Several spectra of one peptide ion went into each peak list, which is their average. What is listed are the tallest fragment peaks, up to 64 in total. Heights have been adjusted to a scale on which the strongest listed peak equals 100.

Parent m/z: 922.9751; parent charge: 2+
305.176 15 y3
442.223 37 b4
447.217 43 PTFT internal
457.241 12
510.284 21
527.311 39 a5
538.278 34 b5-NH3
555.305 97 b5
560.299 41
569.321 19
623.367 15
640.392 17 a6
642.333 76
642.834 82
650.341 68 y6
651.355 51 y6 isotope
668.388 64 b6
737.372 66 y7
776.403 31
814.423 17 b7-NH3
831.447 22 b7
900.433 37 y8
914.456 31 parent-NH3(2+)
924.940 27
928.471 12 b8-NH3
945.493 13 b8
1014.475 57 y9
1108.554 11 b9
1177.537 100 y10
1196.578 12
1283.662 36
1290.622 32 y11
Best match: VLDNLIYNYSPTFTGK
Chance of being right: 0.99
Could also be: n/a
Molecular formula: C86H129N19O26
Monoisotopic mass: 1843.9356 Da
Matched intensity: 70%
Backbone bonds with an ion: 8 of 15

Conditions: Sample: Zea mays. The experiment used CID for fragmentation.